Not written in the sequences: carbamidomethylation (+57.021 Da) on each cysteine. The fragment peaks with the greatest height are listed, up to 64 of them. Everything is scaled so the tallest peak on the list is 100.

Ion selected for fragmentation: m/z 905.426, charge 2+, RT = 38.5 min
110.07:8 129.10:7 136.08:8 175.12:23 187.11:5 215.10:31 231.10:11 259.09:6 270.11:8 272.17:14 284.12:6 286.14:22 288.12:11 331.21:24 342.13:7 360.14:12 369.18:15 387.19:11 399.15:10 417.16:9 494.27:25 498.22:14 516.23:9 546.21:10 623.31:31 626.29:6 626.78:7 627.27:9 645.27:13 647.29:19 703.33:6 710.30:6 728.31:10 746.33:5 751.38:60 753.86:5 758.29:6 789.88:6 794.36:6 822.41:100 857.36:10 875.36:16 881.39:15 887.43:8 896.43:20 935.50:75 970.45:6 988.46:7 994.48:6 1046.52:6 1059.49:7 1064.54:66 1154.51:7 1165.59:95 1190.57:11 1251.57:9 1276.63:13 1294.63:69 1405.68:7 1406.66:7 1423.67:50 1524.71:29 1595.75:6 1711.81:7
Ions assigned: 175.12 y1 +R, 331.21 y3 +GV, 494.27 y4 +Y, 623.31 y5 +E, 751.38 y6 +Q, 822.41 y7 +A, 935.50 y8 +L, 1064.54 y9 +E, 1165.59 y10 +T, 1294.63 y11 +E, 1423.67 y12 +E, 1524.71 y13 +T, 1595.75 y14 +A, 215.10 b2 +VD, 286.14 b3 +A, 387.19 b4 +T, 516.23 b5 +E, 645.27 b6 +E, 746.33 b7 +T, 875.36 b8 +E, 988.46 b9 +L, 1059.49 b10 +A, 1046.52 y9-H2O, 1276.63 y11-H2O, 1406.66 y12-NH3, 703.33 y12-H2O^2, 753.86 y13-H2O^2, 369.18 b4-H2O, 498.22 b5-H2O, 627.27 b6-H2O, 728.31 b7-H2O, 857.36 b8-H2O, 970.45 b9-H2O, 187.11 a2, 896.43 parent-H2O^2, 231.10 int. TE, 259.09 int. EE, 270.11 int. DAT-H2O, 288.12 int. DAT, 360.14 int. TEE, 417.16 int. DATE, 136.08 Imm-Y
Top candidate: VDATEETELAQEYGVR
Match probability: 0.99
Mods: none | Formula: C76H120N20O31 | Theoretical neutral mass: 1808.8428 Da | Intensity explained: 84% | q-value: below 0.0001

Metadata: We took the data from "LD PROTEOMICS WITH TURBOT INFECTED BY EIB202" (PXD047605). Sample from Scophthalmus maximus. Proteins were digested with trypsin. Precursors were fragmented using HCD; instrument: Q Exactive HF.